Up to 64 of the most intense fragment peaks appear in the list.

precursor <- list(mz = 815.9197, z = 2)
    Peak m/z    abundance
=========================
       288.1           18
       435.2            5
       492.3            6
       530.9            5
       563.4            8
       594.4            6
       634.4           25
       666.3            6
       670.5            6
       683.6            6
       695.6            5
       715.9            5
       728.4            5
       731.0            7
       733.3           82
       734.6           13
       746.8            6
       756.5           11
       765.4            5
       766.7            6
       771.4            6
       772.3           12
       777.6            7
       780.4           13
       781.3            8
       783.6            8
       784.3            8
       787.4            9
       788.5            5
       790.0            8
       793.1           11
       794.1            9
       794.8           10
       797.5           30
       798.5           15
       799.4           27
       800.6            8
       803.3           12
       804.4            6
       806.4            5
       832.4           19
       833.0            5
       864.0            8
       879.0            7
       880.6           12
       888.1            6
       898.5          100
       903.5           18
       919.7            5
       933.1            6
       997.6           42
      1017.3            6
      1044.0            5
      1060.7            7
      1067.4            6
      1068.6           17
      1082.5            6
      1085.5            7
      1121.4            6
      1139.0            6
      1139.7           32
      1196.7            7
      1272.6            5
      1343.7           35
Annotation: 288.1 (y3), 435.2 (y4), 492.3 (y5), 563.4 (y6), 634.4 (y7), 733.3 (y8), 832.4 (y9), 903.5 (y10), 728.4 (b7), 799.4 (b8), 898.5 (b9), 997.6 (b10), 1068.6 (b11), 1139.7 (b12), 1196.7 (b13), 1343.7 (b14), 880.6 (b9-H2O), 771.4 (a8)
Sequences that fit: {"EALTELAAVVAAGFPGD": "99%"}
Mods: none | Elemental formula: C73H115N17O25 | Calculated monoisotopic mass: 1629.8250 Da | Error: -0.1 ppm | Share of listed intensity explained: 56% | Bonds covered: 8 of 16 | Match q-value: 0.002 | Observed mass: 1629.825 Da

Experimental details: In terms of species, the sample is from Mycobacterium tuberculosis variant bovis BCG. Vesicle proteins (10 µg) separated by 12% SDS-PAGE, Coomassie stained, 4 gel pieces per lane excised, reduced, alkylated, trypsin in-gel digested; nanoLC-MS/MS on Orbitrap Velos Pro with Advance UHPLC. Experimental condition: strain: BCG; material: membrane vesicles; extract: SDS-PAGE in-gel tryptic digest. The protease here was trypsin. Spectrometer: LTQ Orbitrap Velos Pro. Expect fragment mass errors of up to 0.5 m/z.